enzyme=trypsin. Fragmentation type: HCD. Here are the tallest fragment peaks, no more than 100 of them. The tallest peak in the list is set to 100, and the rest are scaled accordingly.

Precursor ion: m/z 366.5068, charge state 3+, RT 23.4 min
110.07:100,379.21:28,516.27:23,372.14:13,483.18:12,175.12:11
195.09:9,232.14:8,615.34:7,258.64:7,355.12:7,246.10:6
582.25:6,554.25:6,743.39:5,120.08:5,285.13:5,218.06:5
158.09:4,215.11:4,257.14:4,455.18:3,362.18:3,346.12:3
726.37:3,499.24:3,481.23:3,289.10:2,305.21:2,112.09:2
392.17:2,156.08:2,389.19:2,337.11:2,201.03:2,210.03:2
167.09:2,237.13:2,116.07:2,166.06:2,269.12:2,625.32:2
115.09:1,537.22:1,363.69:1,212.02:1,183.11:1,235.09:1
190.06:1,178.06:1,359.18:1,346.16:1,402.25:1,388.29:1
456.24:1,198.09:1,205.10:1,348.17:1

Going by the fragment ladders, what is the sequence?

The precursor sits at m/z 366.5068 with charge 3+, so the neutral mass is 1096.499 Da.

y ladder from the C-terminus, baseline water + proton = 19.018:
y1 175.12: +156.10 = R
y2 232.14: +57.02 = G
y3 379.21: +147.07 = F
y4 516.27: +137.06 = H
y5 615.34: +99.07 = V
y6 743.39: +128.05 = Q
From the final y ion to the full peptide (MH+): 354.12 = an unresolved gap

b series, read from the N-terminus, beginning at a proton (1.007):
b2 195.09: +194.08 = a gap consistent with G + H
b3 355.12: +160.03 = C(+57.02)
b4 483.18: +128.06 = Q
b5 582.25: +99.07 = V

The steps fix <gap 194.08>C(+57.02)QVHFGR, where a mass stands for residues that they leave open.

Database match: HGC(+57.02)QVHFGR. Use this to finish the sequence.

HG accounts for the 194.08 gap (calc. 194.080).
The peptide's calculated mass is 1096.498 Da.

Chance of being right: 99%
Marked peaks: 110.07: immonium H | 112.09: immonium R-NH3 | 120.08: immonium F | 158.09: y1-NH3 | 167.09: a2 | 175.12: y1 | 178.06: b3^2 | 190.06: internal-GC(+57.02)-CO | 195.09: b2 | 205.10: internal-FG | 215.11: y2-NH3 | 218.06: internal-GC(+57.02) | 232.14: y2 | 237.13: internal-VH | 257.14: internal-HF-CO | 258.64: y4^2 | 285.13: internal-HF | 289.10: internal-C(+57.02)Q | 337.11: b3-H2O | 346.12: internal-GC(+57.02)Q | 355.12: b3 | 362.18: y3-NH3 | 363.69: y6-NH3^2 | 379.21: y3 | 455.18: a4 | 483.18: b4 | 499.24: y4-NH3 | 516.27: y4 | 554.25: a5 | 582.25: b5 | 615.34: y5 | 726.37: y6-NH3 | 743.39: y6